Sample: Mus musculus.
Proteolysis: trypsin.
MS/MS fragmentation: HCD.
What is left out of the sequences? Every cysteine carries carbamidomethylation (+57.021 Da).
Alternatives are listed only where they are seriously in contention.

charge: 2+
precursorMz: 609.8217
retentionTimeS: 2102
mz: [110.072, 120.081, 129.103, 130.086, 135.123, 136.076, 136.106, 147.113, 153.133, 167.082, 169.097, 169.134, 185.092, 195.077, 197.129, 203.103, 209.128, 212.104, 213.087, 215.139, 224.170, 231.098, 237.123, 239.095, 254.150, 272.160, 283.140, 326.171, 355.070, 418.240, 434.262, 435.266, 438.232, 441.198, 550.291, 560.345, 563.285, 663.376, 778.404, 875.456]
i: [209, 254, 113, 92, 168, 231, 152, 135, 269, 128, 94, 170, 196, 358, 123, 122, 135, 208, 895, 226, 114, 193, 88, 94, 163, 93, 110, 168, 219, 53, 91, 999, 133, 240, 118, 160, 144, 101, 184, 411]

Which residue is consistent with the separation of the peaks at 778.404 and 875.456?
A residue mass of 97.053, that of proline (P), matches the observed gap of 97.052.

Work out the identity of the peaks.
135.123	y(1)-H2O
136.106	y(1)-NH3
153.133	y(1)
197.129	TI-H2O internal
203.103	a(2)
212.104	PN internal
213.087	b(2)-H2O
215.139	TI internal
224.170	y(2)
231.098	b(2)
283.140	PNA internal
326.171	b(3)-H2O
418.240	y(4)-NH3
435.266	y(4)
438.232	y(8)^2
441.198	PDID internal
550.291	y(5)
663.376	y(6)
778.404	y(7)
875.456	y(8)

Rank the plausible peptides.
ETIPDIDPNAK(+6.02) 0.99

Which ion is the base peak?
m/z 435.266, ion y(4), the last 4 residues (PNAK), charge 1+.

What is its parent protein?
Coatomer subunit alpha (Copa, Q8CIE6), residues 783 to 793.

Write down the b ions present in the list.
b2.

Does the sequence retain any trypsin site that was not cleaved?
No site was missed.